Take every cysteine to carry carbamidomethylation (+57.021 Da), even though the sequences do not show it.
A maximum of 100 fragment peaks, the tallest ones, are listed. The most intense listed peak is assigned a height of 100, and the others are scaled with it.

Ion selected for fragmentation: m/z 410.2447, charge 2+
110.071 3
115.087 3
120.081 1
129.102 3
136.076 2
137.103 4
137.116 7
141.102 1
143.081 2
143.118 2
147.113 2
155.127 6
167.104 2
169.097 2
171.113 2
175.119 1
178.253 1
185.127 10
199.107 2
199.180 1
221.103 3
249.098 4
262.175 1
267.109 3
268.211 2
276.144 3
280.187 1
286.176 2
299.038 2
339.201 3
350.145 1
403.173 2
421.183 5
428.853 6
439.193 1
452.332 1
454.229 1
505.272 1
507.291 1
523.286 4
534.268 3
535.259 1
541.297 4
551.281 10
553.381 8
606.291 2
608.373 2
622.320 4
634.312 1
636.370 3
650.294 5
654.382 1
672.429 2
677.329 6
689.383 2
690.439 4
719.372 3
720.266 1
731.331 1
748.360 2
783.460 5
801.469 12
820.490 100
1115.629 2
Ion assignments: y1 +K(+8.01) 155.127 | y2 +L 268.211 | y4 +AL 452.332 | y5 +T 553.381 | y6 +H 690.439 | b2 +EH 267.109 | b4 +TA 439.193 | y1-H2O 137.116 | y6-H2O 672.429 | b2-H2O 249.098 | b3-H2O 350.145 | b4-H2O 421.183 | b5-H2O 534.268 | imm. H 110.071
Hits:
1. EHTALLK(+8.01) - almost certain
From protein: Large ribosomal subunit protein eL33 (RPL35A, P18077)
Species: Homo sapiens
Observed mass: 818.475 Da
Residues the ladder does not order: none

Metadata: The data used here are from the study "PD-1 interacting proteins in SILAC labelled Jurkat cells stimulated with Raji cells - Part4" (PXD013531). Species: Homo sapiens. Peptides were produced with trypsin as the protease. The peptides were measured on Orbitrap Fusion Lumos. The peak lists were processed by MaxQuant, which moves fragments of known charge to their 1+ m/z.